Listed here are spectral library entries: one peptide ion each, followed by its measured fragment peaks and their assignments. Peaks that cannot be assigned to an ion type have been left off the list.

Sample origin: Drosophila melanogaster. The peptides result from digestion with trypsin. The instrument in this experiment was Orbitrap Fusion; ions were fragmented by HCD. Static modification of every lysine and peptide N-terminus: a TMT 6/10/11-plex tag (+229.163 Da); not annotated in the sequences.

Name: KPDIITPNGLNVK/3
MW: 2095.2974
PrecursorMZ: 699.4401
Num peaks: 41
184.109 1 internal PN-CO
212.104 6 internal PN
213.088 3 internal PD
230.171 27 cleaved tag
269.125 9 internal PNG
285.156 2 internal NGL
294.218 6 b1++
326.172 3 internal PDI
376.276 30 y1
382.209 2 internal PNGL
400.258 100 b3++
456.801 27 b4++
475.346 15 y2
485.799 4 y7++
496.253 2 internal PNGLN
513.344 22 b5++
554.862 9 b6-H2O++
559.435 4 a1
563.868 13 b6++
564.369 13 b6++ iso1
572.362 3 y3-NH3
587.431 20 b1
589.389 25 y3
595.322 1 internal PNGLNV
669.416 2 b8++
669.918 2 b8++ iso1
693.773 1 p-NH3+++
694.103 3 p-NH3+++ iso1
702.474 4 y4
759.496 10 y5
799.512 14 b3
856.513 1 y6-NH3
873.540 6 y6
912.597 6 b4
953.565 2 y7-NH3
970.594 14 y7
1025.681 4 b5
1071.642 2 y8
1108.719 2 b6-H2O
1126.730 2 b6
1127.733 2 b6 iso1
Certainty: 99%